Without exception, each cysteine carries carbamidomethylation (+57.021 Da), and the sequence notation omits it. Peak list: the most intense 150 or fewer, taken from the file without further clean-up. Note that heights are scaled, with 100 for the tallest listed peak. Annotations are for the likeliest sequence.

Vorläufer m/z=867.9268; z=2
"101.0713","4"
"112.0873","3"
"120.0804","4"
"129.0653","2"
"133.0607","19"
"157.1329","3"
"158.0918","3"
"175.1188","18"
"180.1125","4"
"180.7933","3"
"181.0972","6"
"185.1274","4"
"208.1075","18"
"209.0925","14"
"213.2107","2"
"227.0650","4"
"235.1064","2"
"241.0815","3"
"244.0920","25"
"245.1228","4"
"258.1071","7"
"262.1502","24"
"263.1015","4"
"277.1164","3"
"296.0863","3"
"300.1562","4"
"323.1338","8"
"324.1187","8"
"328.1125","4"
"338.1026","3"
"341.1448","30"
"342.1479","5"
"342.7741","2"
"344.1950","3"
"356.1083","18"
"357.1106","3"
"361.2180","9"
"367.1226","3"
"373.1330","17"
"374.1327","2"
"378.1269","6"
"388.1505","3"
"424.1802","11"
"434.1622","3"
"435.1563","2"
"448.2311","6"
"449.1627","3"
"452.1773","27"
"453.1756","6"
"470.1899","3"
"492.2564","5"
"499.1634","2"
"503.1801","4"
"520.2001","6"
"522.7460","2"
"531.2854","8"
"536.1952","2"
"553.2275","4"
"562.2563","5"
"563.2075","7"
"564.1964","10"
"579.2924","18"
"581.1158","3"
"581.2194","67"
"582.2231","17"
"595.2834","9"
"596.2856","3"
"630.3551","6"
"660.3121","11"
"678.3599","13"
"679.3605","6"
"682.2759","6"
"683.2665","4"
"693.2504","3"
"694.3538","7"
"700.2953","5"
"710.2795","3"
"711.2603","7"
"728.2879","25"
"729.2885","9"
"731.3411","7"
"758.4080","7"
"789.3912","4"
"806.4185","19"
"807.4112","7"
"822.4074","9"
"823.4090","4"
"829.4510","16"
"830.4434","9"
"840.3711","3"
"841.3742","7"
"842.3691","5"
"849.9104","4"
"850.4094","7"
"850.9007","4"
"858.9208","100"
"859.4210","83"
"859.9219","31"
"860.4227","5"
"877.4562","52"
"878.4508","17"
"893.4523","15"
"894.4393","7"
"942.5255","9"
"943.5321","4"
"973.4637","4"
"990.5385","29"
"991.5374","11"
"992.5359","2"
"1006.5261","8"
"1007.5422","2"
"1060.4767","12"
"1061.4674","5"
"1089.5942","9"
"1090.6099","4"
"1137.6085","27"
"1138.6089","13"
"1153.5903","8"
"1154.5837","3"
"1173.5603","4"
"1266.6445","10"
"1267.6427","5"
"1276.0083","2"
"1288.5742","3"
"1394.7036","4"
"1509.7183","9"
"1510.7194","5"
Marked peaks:
101.0713 → a1
112.0873 → R-NH3 immonium
120.0804 → F immonium
157.1329 → int. LA-CO
158.0918 → y1-NH3
175.1188 → y1
185.1274 → int. LA
208.1075 → b2-H2O
209.0925 → b2-NH3
244.0920 → int. DQ
245.1228 → y2-NH3
258.1071 → int. QE
262.1502 → y2
277.1164 → int. EF
323.1338 → b3-H2O
324.1187 → b3-NH3
341.1448 → b3
342.1479 → b3 isotope
344.1950 → y3-NH3
361.2180 → y3
373.1330 → int. DQE
374.1327 → int. DQE isotope
452.1773 → b4-NH3
470.1899 → int. PDQE
492.2564 → y4
520.2001 → int. DQEF
562.2563 → y5-NH3
579.2924 → y5
581.2194 → b5-NH3
582.2231 → b5-NH3 isotope
678.3599 → y6
679.3605 → y6 isotope
728.2879 → b6-NH3
729.2885 → b6-NH3 isotope
789.3912 → y7-NH3
806.4185 → y7
841.3742 → b7-NH3
858.9208 → parent-H2O 2+
859.4210 → parent-H2O 2+ isotope
859.9219 → parent-H2O 2+ 2nd isotope
860.4227 → parent-H2O 2+ 3rd isotope
877.4562 → y8
990.5385 → y9
991.5374 → y9 isotope
992.5359 → y9 2nd isotope
1137.6085 → y10
1138.6089 → y10 isotope
1266.6445 → y11
1267.6427 → y11 isotope
1394.7036 → y12
1509.7183 → y13
1510.7194 → y13 isotope
Top candidate: QPDQEFLAQVSMVSR
Posterior probability: 99%
PTMs: none; Backbone bonds with an ion: 13 of 14; Neutral mass: 1733.839 Da; Order not fixed by the main ion series: Q1-P2

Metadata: Cleavage enzyme: trypsin. Fragment spectra were generated by HCD and measured on Q Exactive HF.